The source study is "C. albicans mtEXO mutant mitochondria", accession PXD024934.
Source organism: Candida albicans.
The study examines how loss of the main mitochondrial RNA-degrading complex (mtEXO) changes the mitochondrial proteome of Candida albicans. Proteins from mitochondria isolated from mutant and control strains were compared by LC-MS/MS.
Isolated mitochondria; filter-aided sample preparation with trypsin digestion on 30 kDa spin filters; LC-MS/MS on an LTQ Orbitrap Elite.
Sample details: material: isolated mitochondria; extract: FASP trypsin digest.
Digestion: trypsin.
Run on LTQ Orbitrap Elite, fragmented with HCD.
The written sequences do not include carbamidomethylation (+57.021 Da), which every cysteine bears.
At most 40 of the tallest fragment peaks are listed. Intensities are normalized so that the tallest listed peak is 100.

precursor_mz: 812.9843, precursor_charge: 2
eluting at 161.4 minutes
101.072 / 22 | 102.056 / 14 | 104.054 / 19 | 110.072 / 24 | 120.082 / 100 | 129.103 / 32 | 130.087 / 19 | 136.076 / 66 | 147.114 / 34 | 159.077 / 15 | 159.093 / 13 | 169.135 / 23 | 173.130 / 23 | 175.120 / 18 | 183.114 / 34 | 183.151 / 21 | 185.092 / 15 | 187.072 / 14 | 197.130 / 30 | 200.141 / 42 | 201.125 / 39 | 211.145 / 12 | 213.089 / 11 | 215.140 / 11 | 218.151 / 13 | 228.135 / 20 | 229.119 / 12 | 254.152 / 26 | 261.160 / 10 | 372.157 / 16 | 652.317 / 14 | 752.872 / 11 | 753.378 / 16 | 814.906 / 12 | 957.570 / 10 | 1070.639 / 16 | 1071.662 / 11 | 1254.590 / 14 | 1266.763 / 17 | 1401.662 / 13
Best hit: LSASPVLDEVLLAVAK
Confidence: highly likely
Modified residues: none; Molecular formula: C74H129N17O23; Monoisotopic mass: 1623.9447 Da; Explained intensity: 36%; Bonds covered: 6 of 15
Fragment annotation:
101.072 / 22 n/a | 102.056 / 14 Imm-E | 104.054 / 19 n/a | 110.072 / 24 n/a | 120.082 / 100 n/a | 129.103 / 32 y1-H2O | 130.087 / 19 y1-NH3 | 136.076 / 66 n/a | 147.114 / 34 y1 | 159.077 / 15 n/a | 159.093 / 13 n/a | 169.135 / 23 n/a | 173.130 / 23 a2 | 175.120 / 18 n/a | 183.114 / 34 b2-H2O | 183.151 / 21 n/a | 185.092 / 15 n/a | 187.072 / 14 n/a | 197.130 / 30 n/a | 200.141 / 42 y2-H2O | 201.125 / 39 b2 | 211.145 / 12 n/a | 213.089 / 11 n/a | 215.140 / 11 n/a | 218.151 / 13 y2 | 228.135 / 20 n/a | 229.119 / 12 n/a | 254.152 / 26 b3-H2O | 261.160 / 10 n/a | 372.157 / 16 n/a | 652.317 / 14 n/a | 752.872 / 11 n/a | 753.378 / 16 n/a | 814.906 / 12 n/a | 957.570 / 10 y9 | 1070.639 / 16 y10 | 1071.662 / 11 n/a | 1254.590 / 14 n/a | 1266.763 / 17 y12 | 1401.662 / 13 n/a